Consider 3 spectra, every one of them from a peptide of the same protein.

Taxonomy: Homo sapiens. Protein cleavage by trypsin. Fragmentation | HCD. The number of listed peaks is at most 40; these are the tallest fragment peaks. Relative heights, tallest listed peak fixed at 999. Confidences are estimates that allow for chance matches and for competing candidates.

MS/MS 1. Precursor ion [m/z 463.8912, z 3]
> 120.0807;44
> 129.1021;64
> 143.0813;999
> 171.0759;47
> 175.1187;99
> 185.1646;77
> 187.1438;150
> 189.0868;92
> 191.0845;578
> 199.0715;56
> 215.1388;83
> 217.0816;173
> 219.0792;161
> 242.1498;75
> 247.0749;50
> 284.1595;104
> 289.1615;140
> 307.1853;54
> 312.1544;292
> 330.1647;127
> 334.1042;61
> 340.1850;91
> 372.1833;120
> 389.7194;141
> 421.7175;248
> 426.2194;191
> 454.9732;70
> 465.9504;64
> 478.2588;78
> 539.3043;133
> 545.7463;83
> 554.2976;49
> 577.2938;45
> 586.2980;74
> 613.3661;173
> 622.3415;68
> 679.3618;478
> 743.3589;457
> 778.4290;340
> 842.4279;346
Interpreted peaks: 175.1187 (y1), 289.1615 (y2), 426.2194 (y3), 539.3043 (y4), 743.3589 (y6), 372.1833 (y6(2+)), 842.4279 (y7), 421.7175 (y7(2+)), 478.2588 (y8(2+)), 586.2980 (y10(2+)), 219.0792 (b2), 334.1042 (b3), 622.3415 (y5-64), 679.3618 (y6-64), 340.1850 (y6-64(2+)), 778.4290 (y7-64), 389.7194 (y7-64(2+)), 554.2976 (y10-64(2+)), 577.2938 (y10-18(2+)), 191.0845 (a2), 187.1438 (internal TI-28), 189.0868 (internal DT-28), 199.0715 (internal DT-18), 215.1388 (internal TI), 217.0816 (internal DT), 247.0749 (internal MD), 312.1544 (internal DTI-18), 330.1647 (internal DTI)
Best hit: SMDTIVGM[Oxidation]LHNR
Conf.: 0.99

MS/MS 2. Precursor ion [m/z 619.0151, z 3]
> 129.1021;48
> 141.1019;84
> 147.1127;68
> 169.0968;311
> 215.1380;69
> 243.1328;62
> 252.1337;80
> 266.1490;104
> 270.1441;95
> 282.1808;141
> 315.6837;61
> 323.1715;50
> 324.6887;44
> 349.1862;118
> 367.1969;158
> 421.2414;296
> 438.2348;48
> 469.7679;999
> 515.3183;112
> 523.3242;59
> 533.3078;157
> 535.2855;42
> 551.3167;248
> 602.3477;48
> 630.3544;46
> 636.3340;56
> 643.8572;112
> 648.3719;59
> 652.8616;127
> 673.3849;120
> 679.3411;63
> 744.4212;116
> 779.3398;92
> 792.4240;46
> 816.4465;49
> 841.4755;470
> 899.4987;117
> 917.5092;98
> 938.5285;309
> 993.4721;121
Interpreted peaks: 147.1127 (y1), 515.3183 (y5), 602.3477 (y6), 673.3849 (y7), 744.4212 (y8), 841.4755 (y9), 421.2414 (y9(2+)), 938.5285 (y10), 469.7679 (y10(2+)), 652.8616 (y14(2+)), 169.0968 (b2), 282.1808 (b3), 551.3167 (b6), 648.3719 (b7), 917.5092 (b10), 129.1021 (y1-18), 643.8572 (y14-18(2+)), 533.3078 (b6-18), 630.3544 (b7-18), 899.4987 (b10-18), 141.1019 (a2), 523.3242 (a6), 252.1337 (internal PAT-18), 266.1490 (internal PPA), 270.1441 (internal PAT), 367.1969 (internal PATP), 535.2855 (internal PATPPA)
Best hit: PALPATPPATPPAASPSALK
Conf.: 0.99

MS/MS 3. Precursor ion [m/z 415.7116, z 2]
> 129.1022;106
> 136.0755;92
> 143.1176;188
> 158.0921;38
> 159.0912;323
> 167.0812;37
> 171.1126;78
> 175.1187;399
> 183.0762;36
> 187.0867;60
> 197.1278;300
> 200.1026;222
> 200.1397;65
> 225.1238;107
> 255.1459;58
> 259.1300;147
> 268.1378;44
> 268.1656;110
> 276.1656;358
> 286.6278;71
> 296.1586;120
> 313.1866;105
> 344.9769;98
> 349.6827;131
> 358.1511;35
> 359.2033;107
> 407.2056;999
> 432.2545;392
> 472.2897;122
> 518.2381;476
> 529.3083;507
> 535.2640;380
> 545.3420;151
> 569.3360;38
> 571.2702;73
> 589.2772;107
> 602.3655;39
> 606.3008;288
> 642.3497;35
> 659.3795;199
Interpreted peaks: 175.1187 (y1), 276.1656 (y2), 407.2056 (y3), 535.2640 (y4), 268.1378 (y4(2+)), 606.3008 (y5), 225.1238 (b2), 296.1586 (b3), 158.0921 (y1-17), 518.2381 (y4-17), 259.1300 (y4-18(2+)), 589.2772 (y5-17), 197.1278 (a2), 268.1656 (a3), 200.1026 (internal AQ), 313.1866 (internal LAQ)
Best hit: [Gln->pyro-Glu]-QLAQMTR
Conf.: 0.99

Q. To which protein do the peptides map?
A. DNA replication factor Cdt1 (CDT1, Q9H211).

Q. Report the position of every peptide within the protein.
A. SMDTIVGMLHNR (199-210), PALPATPPATPPAASPSALK (397-416), QLAQMTR (434-440).

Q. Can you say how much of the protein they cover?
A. Sequence coverage: 39/546 residues, 7%.